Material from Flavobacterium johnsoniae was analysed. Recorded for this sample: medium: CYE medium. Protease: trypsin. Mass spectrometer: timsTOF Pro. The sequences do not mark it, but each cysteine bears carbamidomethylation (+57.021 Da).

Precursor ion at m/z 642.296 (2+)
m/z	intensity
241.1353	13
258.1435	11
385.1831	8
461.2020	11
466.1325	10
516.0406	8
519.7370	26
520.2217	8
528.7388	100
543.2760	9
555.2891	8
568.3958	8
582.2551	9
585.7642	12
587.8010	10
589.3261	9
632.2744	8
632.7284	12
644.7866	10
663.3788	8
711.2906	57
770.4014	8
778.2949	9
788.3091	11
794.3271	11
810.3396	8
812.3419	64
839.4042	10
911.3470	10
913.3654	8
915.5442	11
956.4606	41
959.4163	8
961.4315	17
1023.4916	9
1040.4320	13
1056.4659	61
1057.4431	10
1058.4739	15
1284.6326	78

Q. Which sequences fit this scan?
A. LNPFTGDDYNK
ID confidence: almost certain, 99%

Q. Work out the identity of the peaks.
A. y6 711.2906, y7 812.3419, y8 959.4163, y9 1056.4659, y9(2+) 528.7388, y10(2+) 585.7642, y7-H2O 794.3271, y9-H2O(2+) 519.7370, y9-NH3(2+) 520.2217, b5-H2O 555.2891